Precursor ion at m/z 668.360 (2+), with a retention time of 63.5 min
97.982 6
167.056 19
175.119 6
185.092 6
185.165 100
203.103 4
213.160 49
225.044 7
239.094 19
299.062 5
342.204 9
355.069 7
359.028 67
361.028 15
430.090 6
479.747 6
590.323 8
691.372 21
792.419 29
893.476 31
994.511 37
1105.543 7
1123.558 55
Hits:
  VIETTTTNTVTR: almost certain, 99%
Modified residues: none
Calculated mass: 1334.7042 Da
Share of listed intensity explained: 70%
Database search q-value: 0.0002
Protein match: AO13 ankyrin (unc-44, Q17343)
Location: 4868-4879
Protein's organism: Caenorhabditis elegans
Marked peaks: 175.119 = y(1), 185.092 = int. TT-H2O, 185.165 = a(2), 203.103 = int. TT, 213.160 = b(2), 342.204 = b(3), 590.323 = y(5), 691.372 = y(6), 792.419 = y(7), 893.476 = y(8), 994.511 = y(9), 1105.543 = y(10)-H2O, 1123.558 = y(10)

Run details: This sample is of Caenorhabditis elegans origin. Conditions of this sample: material: whole animals, neuronal proteins labelled by TurboID; genotype: pkc-1(nj3) loss of function; pan-neuronal TurboID; time: young adult; extract: streptavidin-enriched proteins, total peptides. The protease here was trypsin. Spectra were acquired by HCD fragmentation; the instrument was Q Exactive HF.